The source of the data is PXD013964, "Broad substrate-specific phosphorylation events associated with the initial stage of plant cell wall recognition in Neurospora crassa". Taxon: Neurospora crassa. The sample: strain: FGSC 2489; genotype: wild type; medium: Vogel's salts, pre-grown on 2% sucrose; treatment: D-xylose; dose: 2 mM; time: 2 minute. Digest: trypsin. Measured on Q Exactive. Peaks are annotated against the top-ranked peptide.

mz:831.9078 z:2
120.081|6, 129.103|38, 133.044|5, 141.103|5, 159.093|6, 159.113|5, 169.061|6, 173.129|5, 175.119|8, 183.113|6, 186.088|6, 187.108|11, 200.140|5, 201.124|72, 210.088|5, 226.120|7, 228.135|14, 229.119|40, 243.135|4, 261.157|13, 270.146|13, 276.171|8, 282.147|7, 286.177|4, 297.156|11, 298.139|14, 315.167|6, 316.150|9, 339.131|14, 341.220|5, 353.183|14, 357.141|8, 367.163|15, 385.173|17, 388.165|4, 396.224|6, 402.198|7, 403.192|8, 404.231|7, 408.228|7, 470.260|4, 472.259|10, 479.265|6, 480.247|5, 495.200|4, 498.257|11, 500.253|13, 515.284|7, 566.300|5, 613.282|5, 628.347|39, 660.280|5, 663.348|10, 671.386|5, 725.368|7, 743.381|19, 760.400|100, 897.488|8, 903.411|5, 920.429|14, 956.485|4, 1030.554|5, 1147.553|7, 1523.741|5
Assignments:
120.081 → F immonium
133.044 → C(cam) immonium
200.140 → internal LN-CO
201.124 → a2
228.135 → internal LN
229.119 → b2
261.157 → y2
276.171 → internal FK
282.147 → internal PPS
297.156 → internal SLN-H2O
298.139 → b3-H2O
315.167 → internal SLN
316.150 → b3
341.220 → internal LNL
353.183 → internal PPSA
385.173 → b4-H2O
388.165 → internal NLC[Carbamidomethyl]
402.198 → internal SSLN
408.228 → y3
479.265 → y4
498.257 → b5-H2O
500.253 → internal PPSAF
566.300 → y5
613.282 → b6-NH3
628.347 → internal PPSAFK
663.348 → y6
743.381 → b7
760.400 → y7
903.411 → b8
920.429 → y8
1147.553 → y10
Candidates, best first: {"DISSLNLC[Carbamidomethyl]PPSAFKN": "99%"}
Precursor error: -4.4 ppm
Share of listed intensity explained: 66%
Bonds covered: 10 of 14
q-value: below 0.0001
Protein: NADH-ubiquinone oxidoreductase chain 3 (ndh-3, Q35141)
Species: Neurospora crassa
Precursor neutral mass: 1661.801 Da
Order taken from the database: D1-I2, S4-L5, N6-L7, K14-N15